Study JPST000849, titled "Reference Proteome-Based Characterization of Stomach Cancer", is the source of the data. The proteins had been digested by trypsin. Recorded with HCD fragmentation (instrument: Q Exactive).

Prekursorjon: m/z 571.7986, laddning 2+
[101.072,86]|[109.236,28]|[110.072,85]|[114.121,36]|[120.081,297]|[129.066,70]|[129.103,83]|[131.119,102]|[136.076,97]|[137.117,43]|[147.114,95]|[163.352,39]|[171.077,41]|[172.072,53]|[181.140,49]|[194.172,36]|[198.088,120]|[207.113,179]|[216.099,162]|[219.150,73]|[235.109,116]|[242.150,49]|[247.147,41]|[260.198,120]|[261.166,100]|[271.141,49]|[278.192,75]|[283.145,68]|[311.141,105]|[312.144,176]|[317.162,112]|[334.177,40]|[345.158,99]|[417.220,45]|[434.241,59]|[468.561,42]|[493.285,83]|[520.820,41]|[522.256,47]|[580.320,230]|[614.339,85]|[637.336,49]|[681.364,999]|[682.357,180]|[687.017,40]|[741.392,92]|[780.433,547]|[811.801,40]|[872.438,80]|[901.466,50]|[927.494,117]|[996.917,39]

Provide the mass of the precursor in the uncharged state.
The expression (m/z − 1.00728) × 2 evaluates to 1141.583 Da.

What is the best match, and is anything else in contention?
GASFVTSTNPR[Label:13C(6)] (prob. 0.99)

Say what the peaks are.
a2 (101.07), Imm-F (120.08), b2 (129.07), y1 (181.14), b3-H2O (198.09), internal SF-CO (207.11), b3 (216.10), internal SF (235.11), y2-NH3 (261.17), y2 (278.19), internal SFV (334.18), b4-H2O (345.16), y4 (493.29), y5 (580.32), y6 (681.36), y7 (780.43), y8 (927.49)

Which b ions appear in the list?
b2 and b3.

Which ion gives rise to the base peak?
For m/z 681.364, the assignment is y6: the last 6 residues (TSTNPR), charge 1+.